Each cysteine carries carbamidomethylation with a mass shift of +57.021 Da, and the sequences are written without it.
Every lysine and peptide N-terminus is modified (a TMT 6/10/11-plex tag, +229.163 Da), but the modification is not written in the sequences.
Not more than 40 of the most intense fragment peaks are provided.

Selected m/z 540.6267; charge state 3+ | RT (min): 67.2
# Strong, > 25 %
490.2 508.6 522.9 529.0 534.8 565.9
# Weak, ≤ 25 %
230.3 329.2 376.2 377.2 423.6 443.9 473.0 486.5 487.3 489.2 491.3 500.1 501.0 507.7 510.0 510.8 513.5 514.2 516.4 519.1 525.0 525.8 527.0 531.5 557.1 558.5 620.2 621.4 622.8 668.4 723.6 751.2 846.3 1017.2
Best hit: DDSLDAGNLNK (99%)
Chemical formula: C62[13C]8H116N16[15N]2O25; Precursor error: +0.9 ppm; Bonds covered: 3 of 10; Protein: Midasin (Mdn1, A2ANY6); Position in protein: 4806-4816; Taxon: Mus musculus; Neutral mass: 1618.858 Da
Peak identities:
* 376.2 = y1
* 377.2 = y1 M+1
* 490.2 = y2
* 491.3 = y2 M+1
* 500.1 = b8-H2O++
* 519.1 = a3
* 534.8 = precursor-H2O+++
* 557.1 = b9-H2O++
* 565.9 = b9++
* 622.8 = b10++
* 846.3 = b6

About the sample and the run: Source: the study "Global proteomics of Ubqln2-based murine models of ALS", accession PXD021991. The study's record names Homo sapiens and Mus musculus. The sample: material: hippocampus; tmt channels: Ubqln2 knockout and wild type littermates mixed; method: TMT10-plex SPS-MS3, Orbitrap Fusion; fraction: 8. Proteolytic enzyme: trypsin. Tandem mass spectra were obtained by CID. MS2 resolution: low (0.5 m/z tolerance).